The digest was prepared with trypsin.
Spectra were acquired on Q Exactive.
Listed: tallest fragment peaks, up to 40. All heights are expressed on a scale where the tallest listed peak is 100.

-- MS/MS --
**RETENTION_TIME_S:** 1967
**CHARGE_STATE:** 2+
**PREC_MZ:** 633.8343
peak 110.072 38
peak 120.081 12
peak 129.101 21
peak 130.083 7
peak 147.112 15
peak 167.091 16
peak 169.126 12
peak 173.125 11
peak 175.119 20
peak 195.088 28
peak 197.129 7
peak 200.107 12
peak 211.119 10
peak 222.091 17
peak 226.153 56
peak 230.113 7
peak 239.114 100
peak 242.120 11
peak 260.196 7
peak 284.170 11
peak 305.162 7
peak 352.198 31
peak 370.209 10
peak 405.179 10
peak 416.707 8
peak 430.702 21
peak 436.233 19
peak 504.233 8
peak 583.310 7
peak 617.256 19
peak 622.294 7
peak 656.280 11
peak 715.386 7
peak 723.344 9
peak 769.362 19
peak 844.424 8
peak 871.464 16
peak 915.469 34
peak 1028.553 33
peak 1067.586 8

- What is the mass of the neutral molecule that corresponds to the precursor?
  Subtract 1.00728 from the m/z and multiply the result by 2: 1265.654 Da.

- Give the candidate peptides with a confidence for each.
  - THIAEGNHFIK 0.99

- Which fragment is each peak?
  110.072  imm. H
120.081  imm. F
129.101  y1-18
147.112  y1
211.119  a2
239.114  b2
260.196  y2
352.198  b3
430.702  b8^2
504.233  b9^2
583.310  y10^2
715.386  y6
723.344  b7
844.424  y7
915.469  y8
1028.553  y9

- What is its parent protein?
  Thioredoxin domain-containing protein 5 (RCJMB04_24o2, Q5ZIM7), residues 183 to 193 (other genes whose proteins hold it: 1).

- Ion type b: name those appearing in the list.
  b2, b3, b7, b8 and b9.

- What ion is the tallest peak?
  The ion at m/z 239.114 is b2, corresponding to the first 2 residues (TH), charge 1+.

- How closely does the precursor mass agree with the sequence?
  Calc. m/z 633.8331, error +1.9 ppm.